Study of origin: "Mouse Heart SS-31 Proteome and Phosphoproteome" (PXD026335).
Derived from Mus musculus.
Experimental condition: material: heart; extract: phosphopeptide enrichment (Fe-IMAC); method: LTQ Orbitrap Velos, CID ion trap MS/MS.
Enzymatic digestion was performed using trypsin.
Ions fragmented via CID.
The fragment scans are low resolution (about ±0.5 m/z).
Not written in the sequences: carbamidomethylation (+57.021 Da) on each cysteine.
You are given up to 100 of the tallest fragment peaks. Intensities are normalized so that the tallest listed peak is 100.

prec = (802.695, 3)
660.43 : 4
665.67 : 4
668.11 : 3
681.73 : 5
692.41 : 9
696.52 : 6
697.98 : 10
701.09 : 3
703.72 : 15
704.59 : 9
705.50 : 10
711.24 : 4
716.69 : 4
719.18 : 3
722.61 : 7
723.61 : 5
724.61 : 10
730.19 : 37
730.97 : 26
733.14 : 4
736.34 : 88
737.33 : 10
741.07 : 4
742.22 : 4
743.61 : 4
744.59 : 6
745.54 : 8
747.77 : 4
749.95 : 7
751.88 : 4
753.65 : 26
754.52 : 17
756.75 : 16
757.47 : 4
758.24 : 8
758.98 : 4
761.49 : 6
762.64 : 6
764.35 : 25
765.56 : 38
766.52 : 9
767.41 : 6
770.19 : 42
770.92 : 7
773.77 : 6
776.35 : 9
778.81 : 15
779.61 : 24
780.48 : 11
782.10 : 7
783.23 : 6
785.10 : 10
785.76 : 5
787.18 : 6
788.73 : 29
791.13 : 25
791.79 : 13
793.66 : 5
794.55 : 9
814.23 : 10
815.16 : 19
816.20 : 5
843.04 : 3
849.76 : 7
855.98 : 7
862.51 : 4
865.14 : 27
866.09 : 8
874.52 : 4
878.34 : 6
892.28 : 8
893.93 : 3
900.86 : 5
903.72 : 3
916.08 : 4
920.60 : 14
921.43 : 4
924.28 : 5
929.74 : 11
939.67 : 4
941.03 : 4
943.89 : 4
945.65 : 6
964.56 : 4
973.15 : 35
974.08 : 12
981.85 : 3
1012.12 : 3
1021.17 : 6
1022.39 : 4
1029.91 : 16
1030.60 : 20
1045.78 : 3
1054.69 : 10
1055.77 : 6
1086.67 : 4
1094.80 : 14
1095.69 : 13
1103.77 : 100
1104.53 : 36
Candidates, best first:
1) TVFNSETPSRQNS(+79.97)VSSNTSQR (confidence 50%)
2) TVFNSET(+79.97)PSRQNSVSSNTSQR (confidence 25%)
3) TVFNSETPSRQNSVS(+79.97)SNTSQR (confidence 5%)
4) TVFNSETPS(+79.97)RQNSVSSNTSQR (confidence 5%)
The fragments leave the site open.
Protein: Target of Myb1 membrane trafficking protein (Tom1, O88746)
Species: Mus musculus
Neutral mass: 2405.063 Da
Fragment annotation, assuming the first: {"692.41": "y6", "736.34": "y19^3", "770.19": "parent-98^3", "814.23": "y14^2 or b14^2", "865.14": "y15^2", "878.34": "y8", "929.74": "y16^2", "973.15": "y17^2", "1029.91": "y18^2", "1103.77": "y19^2"}